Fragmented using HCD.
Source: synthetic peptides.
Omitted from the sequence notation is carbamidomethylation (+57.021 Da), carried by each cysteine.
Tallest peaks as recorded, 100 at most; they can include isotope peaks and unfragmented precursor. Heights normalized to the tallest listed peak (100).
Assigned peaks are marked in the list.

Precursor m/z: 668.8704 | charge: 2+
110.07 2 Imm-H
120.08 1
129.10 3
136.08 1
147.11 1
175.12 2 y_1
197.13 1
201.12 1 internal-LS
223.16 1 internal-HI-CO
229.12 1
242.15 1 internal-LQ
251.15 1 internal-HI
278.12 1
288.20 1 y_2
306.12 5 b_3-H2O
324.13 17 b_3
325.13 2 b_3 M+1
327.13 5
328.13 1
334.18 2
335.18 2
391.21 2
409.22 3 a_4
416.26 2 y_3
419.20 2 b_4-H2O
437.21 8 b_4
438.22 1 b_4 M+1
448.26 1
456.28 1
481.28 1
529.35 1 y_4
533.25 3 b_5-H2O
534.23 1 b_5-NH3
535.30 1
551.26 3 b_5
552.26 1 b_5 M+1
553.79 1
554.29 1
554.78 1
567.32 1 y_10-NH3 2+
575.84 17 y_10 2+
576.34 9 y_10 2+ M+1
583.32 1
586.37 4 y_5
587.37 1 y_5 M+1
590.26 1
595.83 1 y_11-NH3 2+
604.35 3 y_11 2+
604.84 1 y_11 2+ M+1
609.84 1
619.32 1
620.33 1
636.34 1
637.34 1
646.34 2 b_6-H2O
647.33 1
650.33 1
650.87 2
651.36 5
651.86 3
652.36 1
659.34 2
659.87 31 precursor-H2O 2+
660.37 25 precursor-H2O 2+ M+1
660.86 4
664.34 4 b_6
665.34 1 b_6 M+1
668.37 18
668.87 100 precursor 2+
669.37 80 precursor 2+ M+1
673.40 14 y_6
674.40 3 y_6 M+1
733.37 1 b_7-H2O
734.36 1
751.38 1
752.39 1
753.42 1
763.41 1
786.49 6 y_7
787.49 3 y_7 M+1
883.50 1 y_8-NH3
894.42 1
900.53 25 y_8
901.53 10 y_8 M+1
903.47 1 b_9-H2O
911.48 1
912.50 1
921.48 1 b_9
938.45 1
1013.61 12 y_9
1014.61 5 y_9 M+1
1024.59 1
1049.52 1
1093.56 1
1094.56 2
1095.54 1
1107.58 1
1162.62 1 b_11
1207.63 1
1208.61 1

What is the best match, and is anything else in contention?
EGHINLSGLQLR
How sure: 99%
Could also be: none found